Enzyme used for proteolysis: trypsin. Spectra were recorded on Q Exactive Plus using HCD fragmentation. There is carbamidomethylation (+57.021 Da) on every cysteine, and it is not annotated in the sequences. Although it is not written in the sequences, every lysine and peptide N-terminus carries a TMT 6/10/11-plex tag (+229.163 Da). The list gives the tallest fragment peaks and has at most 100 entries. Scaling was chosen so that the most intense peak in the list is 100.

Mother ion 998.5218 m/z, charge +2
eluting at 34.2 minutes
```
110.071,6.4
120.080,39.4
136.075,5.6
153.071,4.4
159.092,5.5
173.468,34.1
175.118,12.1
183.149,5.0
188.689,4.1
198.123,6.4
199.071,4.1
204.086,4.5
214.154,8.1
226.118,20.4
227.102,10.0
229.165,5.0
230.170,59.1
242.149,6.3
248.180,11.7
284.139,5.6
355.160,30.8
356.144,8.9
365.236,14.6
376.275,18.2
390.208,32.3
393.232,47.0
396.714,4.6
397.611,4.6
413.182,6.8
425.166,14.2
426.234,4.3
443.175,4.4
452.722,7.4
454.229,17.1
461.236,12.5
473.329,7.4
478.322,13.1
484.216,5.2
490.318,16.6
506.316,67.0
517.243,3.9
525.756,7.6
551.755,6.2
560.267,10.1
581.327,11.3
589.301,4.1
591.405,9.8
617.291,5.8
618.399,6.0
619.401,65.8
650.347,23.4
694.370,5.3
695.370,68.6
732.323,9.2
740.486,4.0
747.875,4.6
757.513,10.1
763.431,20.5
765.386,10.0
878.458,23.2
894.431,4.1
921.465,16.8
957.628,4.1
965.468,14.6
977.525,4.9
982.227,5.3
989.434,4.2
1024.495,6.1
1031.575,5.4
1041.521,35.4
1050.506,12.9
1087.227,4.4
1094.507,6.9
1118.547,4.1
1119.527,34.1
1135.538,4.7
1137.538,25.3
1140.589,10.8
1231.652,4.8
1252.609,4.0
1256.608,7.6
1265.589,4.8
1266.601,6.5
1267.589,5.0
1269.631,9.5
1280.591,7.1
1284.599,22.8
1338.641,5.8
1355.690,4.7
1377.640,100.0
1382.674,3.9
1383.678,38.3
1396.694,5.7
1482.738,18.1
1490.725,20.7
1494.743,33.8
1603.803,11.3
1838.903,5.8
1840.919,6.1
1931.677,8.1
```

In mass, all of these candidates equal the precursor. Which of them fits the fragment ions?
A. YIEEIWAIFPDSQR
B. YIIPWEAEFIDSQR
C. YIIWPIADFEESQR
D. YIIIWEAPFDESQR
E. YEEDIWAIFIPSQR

Result: B, YIIPWEAEFIDSQR. The b and y ion matches total 6 for A, 15 for B, 9 for C, 8 for D and 5 for E.

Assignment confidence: secure, 99%
Matched peaks: F immonium 120.080, Y immonium 136.075, W immonium 159.092, y1 175.118, tag ion 230.170, a1 365.236, y3 390.208, b1 393.232, int. PWE 413.182, int. AEFI 461.236, a2 478.322, int. PWEA 484.216, b2 506.316, a3 591.405, b3 619.401, y6 765.386, y7 894.431, y8 965.468, b6 1031.575, y9 1094.507, b8 1231.652, y10 1280.591, y11 1377.640, y12 1490.725, y13 1603.803